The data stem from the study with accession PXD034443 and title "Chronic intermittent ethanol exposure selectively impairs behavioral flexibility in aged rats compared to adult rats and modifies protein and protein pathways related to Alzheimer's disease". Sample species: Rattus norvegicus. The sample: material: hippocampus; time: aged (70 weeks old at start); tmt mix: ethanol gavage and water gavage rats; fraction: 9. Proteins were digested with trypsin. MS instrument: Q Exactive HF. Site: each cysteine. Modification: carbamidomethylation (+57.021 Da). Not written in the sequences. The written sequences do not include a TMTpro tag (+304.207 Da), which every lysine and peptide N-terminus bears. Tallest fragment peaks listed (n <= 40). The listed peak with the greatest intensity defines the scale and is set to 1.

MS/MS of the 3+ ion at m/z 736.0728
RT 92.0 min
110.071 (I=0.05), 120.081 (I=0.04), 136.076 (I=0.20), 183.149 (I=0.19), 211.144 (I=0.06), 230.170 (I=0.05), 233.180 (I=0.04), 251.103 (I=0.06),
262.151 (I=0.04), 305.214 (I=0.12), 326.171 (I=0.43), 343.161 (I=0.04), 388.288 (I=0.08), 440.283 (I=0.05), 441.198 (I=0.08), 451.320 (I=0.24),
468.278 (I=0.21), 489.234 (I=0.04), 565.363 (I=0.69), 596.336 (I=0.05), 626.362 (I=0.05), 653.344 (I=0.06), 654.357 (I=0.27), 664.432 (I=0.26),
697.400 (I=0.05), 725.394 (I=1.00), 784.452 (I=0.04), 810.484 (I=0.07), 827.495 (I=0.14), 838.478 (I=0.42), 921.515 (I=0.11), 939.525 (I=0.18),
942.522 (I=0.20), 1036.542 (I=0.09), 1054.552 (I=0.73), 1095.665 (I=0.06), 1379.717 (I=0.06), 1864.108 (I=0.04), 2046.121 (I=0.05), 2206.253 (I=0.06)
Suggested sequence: YWAITDPIDYVNK (prob. 99%)
Elemental formula: C92[13C]14H158N18[15N]4O28
Calculated mass: 2205.1967 Da
Bonds covered: 11 of 12
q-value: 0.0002
Neutral mass: 2205.197 Da
Order not shown by the fragments: P7-I8
Ions assigned: immonium Y at 136.076; internal-PI-28 at 183.149; internal-PI at 211.144; whole tag at 305.214; internal-DPI at 326.171; a1 at 440.283; internal-DPID at 441.198; y1 at 451.320; b1 at 468.278; internal-PIDY at 489.234; y2 at 565.363; a2 at 626.362; b2 at 654.357; y3 at 664.432; a3 at 697.400; b3 at 725.394; a4 at 810.484; y4 at 827.495; b4 at 838.478; b5-18 at 921.515; b5 at 939.525; y5 at 942.522; b6-18 at 1036.542; b6 at 1054.552; b9 at 1379.717